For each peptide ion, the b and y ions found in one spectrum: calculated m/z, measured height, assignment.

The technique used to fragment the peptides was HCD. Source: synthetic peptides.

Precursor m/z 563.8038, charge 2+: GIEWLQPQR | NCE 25
171.113 350 b2
175.119 60 y1
300.155 240 b3
303.178 20 y2
321.190 10 y5^2
400.230 999 y3
414.230 70 y6^2
478.751 110 y7^2
486.235 190 b4
528.289 649 y4
535.293 130 y8^2
599.319 180 b5
641.373 589 y5
727.377 110 b6
827.452 589 y6
956.495 350 y7

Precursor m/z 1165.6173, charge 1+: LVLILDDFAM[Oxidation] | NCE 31
166.053 140 y1
213.160 490 b2
237.090 250 y2
326.244 999 b3
384.159 90 y3
439.328 350 b4
499.186 30 y4
552.412 50 b5
614.213 30 y5
667.439 30 b6
727.297 50 y6
782.466 60 b7
840.381 20 y7
929.534 20 b8

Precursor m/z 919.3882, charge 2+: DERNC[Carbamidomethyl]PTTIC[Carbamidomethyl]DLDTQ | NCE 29
147.076 609 y1
248.124 699 y2
363.151 130 y3
401.178 70 b3
476.235 70 y4
487.703 40 b8^2
515.221 100 b4
544.245 30 b9^2
591.262 40 y5
624.261 30 b10^2
675.252 410 b5
681.774 80 b11^2
738.316 20 b12^2
751.293 180 y6
772.304 50 b6
846.354 100 b14^2
864.377 50 y7
873.352 290 b7
974.400 360 b8
1087.484 999 b9
1163.525 70 y10
1247.514 270 b10
1323.556 20 y11
1362.541 649 b11
1475.625 410 b12
1590.652 619 b13
1691.700 130 b14

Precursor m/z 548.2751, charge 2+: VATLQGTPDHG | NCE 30
171.113 656 b2
213.098 242 y2
272.160 706 b3
356.156 151 y7^2
412.698 182 y8^2
425.178 818 y4
463.222 151 y9^2
526.226 212 y5
583.247 999 y6
711.306 656 y7
824.390 404 y8
925.437 535 y9
996.474 272 y10

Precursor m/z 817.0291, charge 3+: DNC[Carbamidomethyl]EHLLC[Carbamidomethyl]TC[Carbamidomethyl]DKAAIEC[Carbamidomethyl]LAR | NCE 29
175.119 110 y1
230.077 100 b2
390.108 170 b3
516.287 300 y9^2
519.271 250 y4
573.800 70 y10^2
648.313 360 y5
653.816 100 y11^2
656.209 310 b5
704.340 200 y12^2
761.397 679 y6
769.293 410 b6
784.355 440 y13^2
809.326 350 b13^2
832.435 869 y7
840.897 470 y14^2
844.845 240 b14^2
882.377 370 b7
897.439 609 y15^2
901.387 80 b15^2
903.472 999 y8
965.968 639 y16^2
1030.490 240 y17^2
1042.408 160 b8
1102.466 70 b18^2
1110.505 130 y18^2
1143.456 90 b9
1146.594 110 y10
1306.624 70 y11
1407.672 80 y12
1418.513 250 b11

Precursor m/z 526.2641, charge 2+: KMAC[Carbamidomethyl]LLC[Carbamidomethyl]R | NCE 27
175.119 60 y1
260.143 100 b2
331.180 50 b3
335.150 60 y2
448.234 110 y3
462.217 20 y7^2
491.210 10 b4
561.318 120 y4
604.295 30 b5
717.379 40 b6
721.348 240 y5
792.385 999 y6
877.409 30 b7
923.426 899 y7